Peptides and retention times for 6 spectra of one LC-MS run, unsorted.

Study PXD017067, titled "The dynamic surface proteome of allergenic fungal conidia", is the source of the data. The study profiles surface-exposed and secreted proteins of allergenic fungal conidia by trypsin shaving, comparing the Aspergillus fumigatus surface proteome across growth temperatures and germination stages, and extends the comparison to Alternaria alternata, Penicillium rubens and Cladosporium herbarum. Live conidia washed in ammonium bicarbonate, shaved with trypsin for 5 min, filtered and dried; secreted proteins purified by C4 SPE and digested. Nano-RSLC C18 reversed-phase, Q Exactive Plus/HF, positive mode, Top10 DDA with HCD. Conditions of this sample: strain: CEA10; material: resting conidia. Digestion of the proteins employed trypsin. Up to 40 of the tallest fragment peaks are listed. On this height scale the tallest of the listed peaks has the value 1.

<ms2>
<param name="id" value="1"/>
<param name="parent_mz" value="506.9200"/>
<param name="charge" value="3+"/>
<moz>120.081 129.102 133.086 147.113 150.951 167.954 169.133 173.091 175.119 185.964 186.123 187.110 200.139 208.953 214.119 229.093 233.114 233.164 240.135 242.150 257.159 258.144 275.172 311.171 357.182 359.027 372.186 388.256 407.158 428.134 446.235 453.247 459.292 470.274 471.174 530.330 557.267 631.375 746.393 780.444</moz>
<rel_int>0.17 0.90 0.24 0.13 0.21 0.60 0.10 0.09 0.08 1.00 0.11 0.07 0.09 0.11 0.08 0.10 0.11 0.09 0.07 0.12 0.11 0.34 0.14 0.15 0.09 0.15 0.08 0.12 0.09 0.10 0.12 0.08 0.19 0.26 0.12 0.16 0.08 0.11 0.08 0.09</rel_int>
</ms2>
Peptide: AKGDGQTDDTAAIQK - firm
Annotation:
- b3-H2O++, 120.081
- y1-H2O+, 129.102
- y1+, 147.113
- b2+, 200.139
- b3-NH3+, 240.135
- b3+, 257.159
- y2-NH3+, 258.144
- y2+, 275.172
- b4+, 372.186
- y3+, 388.256
- y4+, 459.292
- y5+, 530.330
- b6+, 557.267
- y6+, 631.375
- y7+, 746.393
Retention time: 95.1 min

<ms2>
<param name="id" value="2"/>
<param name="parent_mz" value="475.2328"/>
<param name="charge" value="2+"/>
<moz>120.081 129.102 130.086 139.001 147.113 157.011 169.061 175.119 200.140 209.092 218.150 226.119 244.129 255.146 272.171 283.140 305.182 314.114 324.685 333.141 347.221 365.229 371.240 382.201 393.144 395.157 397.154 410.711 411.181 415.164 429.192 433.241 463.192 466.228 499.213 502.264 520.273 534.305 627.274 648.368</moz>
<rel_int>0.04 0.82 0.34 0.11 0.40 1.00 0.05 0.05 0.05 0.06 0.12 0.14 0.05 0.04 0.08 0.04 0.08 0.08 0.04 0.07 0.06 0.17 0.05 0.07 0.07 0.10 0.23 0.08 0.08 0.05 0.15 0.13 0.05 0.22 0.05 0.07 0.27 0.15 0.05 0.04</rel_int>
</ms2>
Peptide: EGDKSGASAK - firm
Annotation:
- y1-H2O+, 129.102
- y1-NH3+, 130.086
- y1+, 147.113
- b2-H2O+, 169.061
- y2-H2O+, 200.140
- y2+, 218.150
- y3+, 305.182
- y7++, 324.685
- y8++, 382.201
- y9++, 410.711
- y5+, 433.241
- parent-H2O++, 466.228
- b5-H2O+, 499.213
- y6-H2O+, 502.264
- y6+, 520.273
- b7-H2O+, 627.274
- y7+, 648.368
Retention time: 92.1 min

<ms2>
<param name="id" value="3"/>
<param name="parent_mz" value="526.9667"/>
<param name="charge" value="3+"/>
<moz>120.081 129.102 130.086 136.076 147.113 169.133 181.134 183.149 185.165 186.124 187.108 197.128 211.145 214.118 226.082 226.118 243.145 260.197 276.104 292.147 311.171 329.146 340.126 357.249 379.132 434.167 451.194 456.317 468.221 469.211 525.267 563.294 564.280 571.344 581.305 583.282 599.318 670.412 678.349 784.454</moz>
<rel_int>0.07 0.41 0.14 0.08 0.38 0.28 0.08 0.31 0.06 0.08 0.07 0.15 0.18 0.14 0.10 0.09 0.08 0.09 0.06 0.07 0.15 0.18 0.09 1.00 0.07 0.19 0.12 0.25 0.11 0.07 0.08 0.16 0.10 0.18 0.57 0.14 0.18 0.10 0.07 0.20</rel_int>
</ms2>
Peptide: ENNKIPVNVDVPIK - firm
Annotation:
- y1-H2O+, 129.102
- y1-NH3+, 130.086
- y1+, 147.113
- int(PV-CO), 169.133
- int(IP-CO), 183.149
- int(VN-CO), 186.124
- int(PV), 197.128
- int(IP), 211.145
- int(VN), 214.118
- b2-H2O+, 226.082
- int(NK), 243.145
- y2+, 260.197
- int(PVN), 311.171
- int(NVD), 329.146
- b3-H2O+, 340.126
- y3+, 357.249
- y4+, 456.317
- b4-H2O+, 468.221
- int(PVNVD), 525.267
- y5+, 571.344
- b5-H2O+, 581.305
- b5+, 599.318
- y6+, 670.412
- y7+, 784.454
Retention time: 106.3 min

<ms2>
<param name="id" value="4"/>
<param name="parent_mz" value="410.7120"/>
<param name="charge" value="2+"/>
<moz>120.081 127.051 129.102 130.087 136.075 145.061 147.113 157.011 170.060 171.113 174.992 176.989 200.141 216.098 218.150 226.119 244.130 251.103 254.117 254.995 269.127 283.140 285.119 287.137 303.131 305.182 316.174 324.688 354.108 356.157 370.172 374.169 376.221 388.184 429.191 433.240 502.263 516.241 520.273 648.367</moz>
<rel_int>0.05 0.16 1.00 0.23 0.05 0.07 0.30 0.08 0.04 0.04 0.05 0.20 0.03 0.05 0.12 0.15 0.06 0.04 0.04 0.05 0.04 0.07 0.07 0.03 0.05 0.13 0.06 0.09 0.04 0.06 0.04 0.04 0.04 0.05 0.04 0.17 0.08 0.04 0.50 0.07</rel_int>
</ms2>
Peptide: GDKSGASAK - firm
Annotation:
- y1-H2O+, 129.102
- y1-NH3+, 130.087
- a2+, 145.061
- y1+, 147.113
- y2-H2O+, 200.141
- int(SGA), 216.098
- y2+, 218.150
- int(DK), 244.130
- b3-H2O+, 283.140
- int(GASA), 287.137
- int(SGAS), 303.131
- y3+, 305.182
- y7-NH3++, 316.174
- y7++, 324.688
- b4-H2O+, 370.172
- y4+, 376.221
- b4+, 388.184
- y5+, 433.240
- y6-H2O+, 502.263
- b6+, 516.241
- y6+, 520.273
- y7+, 648.367
Retention time: 91.9 min

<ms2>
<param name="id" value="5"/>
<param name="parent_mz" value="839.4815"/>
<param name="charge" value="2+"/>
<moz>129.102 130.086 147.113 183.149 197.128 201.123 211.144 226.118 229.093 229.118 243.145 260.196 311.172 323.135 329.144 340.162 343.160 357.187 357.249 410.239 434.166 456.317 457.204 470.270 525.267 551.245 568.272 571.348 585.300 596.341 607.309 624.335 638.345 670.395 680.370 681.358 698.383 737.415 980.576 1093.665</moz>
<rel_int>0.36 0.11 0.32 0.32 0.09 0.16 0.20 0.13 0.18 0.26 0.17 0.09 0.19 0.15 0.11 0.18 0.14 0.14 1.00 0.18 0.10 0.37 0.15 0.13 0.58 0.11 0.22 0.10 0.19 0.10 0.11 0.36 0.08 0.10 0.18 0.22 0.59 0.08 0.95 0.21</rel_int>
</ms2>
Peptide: VENNKIPVNVDVPIK - firm
Annotation:
- y1-H2O+, 129.102
- y1-NH3+, 130.086
- y1+, 147.113
- int(IP-CO), 183.149
- int(PV), 197.128
- a2+, 201.123
- int(IP), 211.144
- int(NN), 229.093
- b2+, 229.118
- int(NK), 243.145
- y2+, 260.196
- int(PVN), 311.172
- int(NVD), 329.144
- b3+, 343.160
- int(NNK), 357.187
- y3+, 357.249
- int(PVNV), 410.239
- y4+, 456.317
- b4+, 457.204
- int(NNKI), 470.270
- int(PVNVD), 525.267
- b5-NH3+, 568.272
- y5+, 571.348
- b5+, 585.300
- int(PVNVDV), 624.335
- b6-H2O+, 680.370
- b6-NH3+, 681.358
- b6+, 698.383
- y9+, 980.576
- y10+, 1093.665
Retention time: 106.4 min

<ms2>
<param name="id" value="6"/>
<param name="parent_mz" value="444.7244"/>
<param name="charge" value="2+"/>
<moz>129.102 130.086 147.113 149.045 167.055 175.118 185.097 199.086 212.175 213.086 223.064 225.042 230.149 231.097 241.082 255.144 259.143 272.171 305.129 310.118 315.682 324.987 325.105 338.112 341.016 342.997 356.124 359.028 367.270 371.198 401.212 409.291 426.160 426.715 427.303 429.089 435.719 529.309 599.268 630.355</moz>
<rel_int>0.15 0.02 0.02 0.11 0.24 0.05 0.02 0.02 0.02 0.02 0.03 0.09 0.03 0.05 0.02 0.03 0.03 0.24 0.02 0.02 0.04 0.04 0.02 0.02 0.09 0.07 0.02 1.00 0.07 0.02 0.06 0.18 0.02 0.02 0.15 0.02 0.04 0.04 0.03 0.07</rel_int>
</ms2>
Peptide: EETKEPR - firm
Annotation:
- y1+, 175.118
- a2+, 231.097
- b2-H2O+, 241.082
- y2-NH3+, 255.144
- y2+, 272.171
- y5++, 315.682
- y6-H2O++, 371.198
- y3+, 401.212
- parent-H2O++, 435.719
- y4+, 529.309
- b5-H2O+, 599.268
- y5+, 630.355
Retention time: 94.2 min